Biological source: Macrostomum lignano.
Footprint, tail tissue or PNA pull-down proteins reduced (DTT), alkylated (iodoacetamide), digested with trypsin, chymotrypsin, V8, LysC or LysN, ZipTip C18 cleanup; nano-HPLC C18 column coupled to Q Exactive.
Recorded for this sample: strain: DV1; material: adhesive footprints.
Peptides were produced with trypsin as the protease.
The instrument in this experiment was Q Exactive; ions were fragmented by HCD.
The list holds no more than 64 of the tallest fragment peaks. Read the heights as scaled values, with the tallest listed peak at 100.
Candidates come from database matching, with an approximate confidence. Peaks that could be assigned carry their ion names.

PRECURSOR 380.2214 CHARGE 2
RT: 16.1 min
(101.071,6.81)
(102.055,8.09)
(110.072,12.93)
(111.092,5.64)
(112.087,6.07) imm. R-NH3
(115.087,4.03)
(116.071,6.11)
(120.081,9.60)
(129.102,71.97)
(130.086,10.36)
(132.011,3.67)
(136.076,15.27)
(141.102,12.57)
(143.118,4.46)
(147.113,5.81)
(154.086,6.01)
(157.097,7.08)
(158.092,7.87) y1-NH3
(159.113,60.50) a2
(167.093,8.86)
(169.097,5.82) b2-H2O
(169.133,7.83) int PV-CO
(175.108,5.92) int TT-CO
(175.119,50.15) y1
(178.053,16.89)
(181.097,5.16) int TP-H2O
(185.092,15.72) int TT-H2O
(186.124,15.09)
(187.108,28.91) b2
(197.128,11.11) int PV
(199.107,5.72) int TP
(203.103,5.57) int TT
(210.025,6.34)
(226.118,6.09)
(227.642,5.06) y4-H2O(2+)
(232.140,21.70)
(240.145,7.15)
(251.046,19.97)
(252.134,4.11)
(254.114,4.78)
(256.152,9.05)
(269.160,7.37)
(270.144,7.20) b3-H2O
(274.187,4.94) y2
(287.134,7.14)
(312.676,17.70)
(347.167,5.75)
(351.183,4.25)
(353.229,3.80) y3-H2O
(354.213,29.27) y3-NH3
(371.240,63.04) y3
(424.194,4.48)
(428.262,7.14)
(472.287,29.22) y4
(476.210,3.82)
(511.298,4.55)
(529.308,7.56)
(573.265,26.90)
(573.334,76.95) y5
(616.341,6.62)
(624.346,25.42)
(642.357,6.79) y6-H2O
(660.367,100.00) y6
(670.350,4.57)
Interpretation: VSTTPVR [99%]
Monoisotopic mass: 758.4287 Da
Intensity explained: 55%
Cleavages seen: 6 of 6
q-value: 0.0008
Taxon: Macrostomum lignano